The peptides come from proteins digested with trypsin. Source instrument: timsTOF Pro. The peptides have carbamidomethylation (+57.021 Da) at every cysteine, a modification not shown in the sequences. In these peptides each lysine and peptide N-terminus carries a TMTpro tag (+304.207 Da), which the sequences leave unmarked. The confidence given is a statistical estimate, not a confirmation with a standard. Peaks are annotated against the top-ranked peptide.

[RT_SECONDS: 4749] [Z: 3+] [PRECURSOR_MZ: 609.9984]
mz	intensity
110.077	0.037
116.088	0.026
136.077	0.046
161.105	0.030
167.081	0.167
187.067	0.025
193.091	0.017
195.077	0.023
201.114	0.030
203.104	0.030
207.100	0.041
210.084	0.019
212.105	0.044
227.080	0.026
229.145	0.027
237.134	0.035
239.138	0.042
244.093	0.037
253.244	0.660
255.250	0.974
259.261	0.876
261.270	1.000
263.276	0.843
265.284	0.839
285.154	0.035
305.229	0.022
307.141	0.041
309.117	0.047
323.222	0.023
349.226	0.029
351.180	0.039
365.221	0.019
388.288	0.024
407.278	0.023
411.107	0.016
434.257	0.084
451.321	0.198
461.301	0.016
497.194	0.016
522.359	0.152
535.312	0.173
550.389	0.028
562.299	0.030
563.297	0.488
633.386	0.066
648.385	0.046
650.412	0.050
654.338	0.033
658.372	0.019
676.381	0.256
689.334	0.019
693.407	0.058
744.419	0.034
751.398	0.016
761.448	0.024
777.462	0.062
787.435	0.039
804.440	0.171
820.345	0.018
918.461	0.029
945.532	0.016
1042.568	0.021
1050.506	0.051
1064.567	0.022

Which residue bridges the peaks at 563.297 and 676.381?
The residue matching the gap of 113.084 is leucine or isoleucine (L/I), residue mass 113.084.

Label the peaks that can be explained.
y1 (451.321), y2 (522.359), y3 (650.412), b1 (434.257), b2 (563.297), b3 (676.381), b4 (804.440), b6 (1050.506), y3-NH3 (633.386), y4-NH3 (761.448), b3-H2O (658.372), b5-NH3 (918.461), a3 (648.385)

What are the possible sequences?
EELQMDQQAK (0.99)